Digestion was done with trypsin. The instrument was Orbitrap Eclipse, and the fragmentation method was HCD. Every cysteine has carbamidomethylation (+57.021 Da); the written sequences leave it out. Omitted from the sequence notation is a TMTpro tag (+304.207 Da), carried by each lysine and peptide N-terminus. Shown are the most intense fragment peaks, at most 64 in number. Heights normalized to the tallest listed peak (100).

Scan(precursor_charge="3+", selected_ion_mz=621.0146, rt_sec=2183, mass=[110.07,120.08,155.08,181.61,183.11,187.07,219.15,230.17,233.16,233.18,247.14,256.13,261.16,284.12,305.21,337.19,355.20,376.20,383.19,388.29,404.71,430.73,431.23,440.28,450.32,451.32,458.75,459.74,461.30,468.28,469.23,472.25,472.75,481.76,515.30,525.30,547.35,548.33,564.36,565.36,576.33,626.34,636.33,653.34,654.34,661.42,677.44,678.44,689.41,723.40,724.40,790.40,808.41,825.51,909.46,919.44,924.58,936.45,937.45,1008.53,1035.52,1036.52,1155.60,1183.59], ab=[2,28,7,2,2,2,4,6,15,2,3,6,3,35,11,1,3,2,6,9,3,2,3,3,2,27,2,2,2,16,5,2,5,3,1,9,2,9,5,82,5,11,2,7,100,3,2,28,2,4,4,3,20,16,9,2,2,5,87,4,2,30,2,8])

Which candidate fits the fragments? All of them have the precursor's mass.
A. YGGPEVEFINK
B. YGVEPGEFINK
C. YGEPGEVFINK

Final answer: C, YGEPGEVFINK. b and y ions matched to peaks: 9 for A, 8 for B and 12 for C.

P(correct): 0.99
Peaks accounted for: immonium F at 120.08, int. PG at 155.08, int. GE at 187.07, int. VF-CO at 219.15, int. FI-CO at 233.16, int. VF at 247.14, int. FI at 261.16, int. GEP at 284.12, intact tag at 305.21, int. PGEV at 383.19, a1 at 440.28, y1 at 451.32, b1 at 468.28, b2 at 525.30, y2-H2O at 547.35, y2-NH3 at 548.33, y2 at 565.36, a3 at 626.34, b3-H2O at 636.33, b3 at 654.34, y3-NH3 at 661.42, y3 at 678.44, b5-H2O at 790.40, b5 at 808.41, y4 at 825.51, a6 at 909.46, b6-H2O at 919.44, y5 at 924.58, b6 at 937.45, a7 at 1008.53, b7 at 1036.52, a8 at 1155.60, b8 at 1183.59